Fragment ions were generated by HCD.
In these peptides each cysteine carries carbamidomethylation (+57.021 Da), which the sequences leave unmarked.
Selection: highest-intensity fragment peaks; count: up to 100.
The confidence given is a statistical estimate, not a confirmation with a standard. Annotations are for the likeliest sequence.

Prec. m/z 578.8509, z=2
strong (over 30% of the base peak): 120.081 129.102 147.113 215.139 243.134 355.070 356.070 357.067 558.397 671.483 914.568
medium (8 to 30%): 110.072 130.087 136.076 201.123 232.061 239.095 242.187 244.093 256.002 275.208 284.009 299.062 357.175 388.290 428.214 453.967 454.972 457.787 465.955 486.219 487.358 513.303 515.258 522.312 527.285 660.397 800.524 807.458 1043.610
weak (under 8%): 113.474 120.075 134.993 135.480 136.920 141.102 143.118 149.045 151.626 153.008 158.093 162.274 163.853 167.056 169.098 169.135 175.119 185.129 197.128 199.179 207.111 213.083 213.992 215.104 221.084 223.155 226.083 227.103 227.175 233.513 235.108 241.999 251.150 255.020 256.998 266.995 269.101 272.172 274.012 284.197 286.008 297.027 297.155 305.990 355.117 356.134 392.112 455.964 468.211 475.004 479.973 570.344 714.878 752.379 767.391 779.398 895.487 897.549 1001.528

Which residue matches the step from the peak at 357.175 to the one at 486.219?
The gap comes to 129.044. The residue that fits is glutamate (E), residue mass 129.043.

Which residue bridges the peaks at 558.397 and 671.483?
Measured gap 113.086 versus residue mass 113.084: a match to leucine or isoleucine (L/I).

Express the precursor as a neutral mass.
Applying (m/z − 1.00728) × 2 yields 1155.687 Da.

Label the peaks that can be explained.
147.113 (y1 +K) | 275.208 (y2 +K) | 388.290 (y3 +L) | 487.358 (y4 +V) | 558.397 (y5 +A) | 671.483 (y6 +I) | 800.524 (y7 +E) | 914.568 (y8 +N) | 457.787 (y8(2+)) | 1043.610 (y9 +E) | 522.312 (y9(2+)) | 243.134 (b2 +LE) | 357.175 (b3 +N) | 486.219 (b4 +E) | 129.102 (y1-18) | 130.087 (y1-17) | 897.549 (y8-17) | 513.303 (y9-18(2+)) | 468.211 (b4-18) | 752.379 (b7-17) | 215.139 (a2) | 185.129 (internal-IA) | 226.083 (internal-EN-18) | 242.187 (internal-LK) | 244.093 (internal-EN) | 284.197 (internal-IAV) | 428.214 (internal-NEIA)

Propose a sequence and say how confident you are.
1) LENEIAVLKK (99%)

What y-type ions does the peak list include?
y1, y2, y3, y4, y5, y6, y7, y8 and y9.

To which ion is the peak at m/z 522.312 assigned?
m/z 522.312 is due to y9(2+), that is, the last 9 residues (ENEIAVLKK), charge 2+.

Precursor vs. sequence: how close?
Referenced to the computed m/z of 578.8504, the error is +0.8 ppm.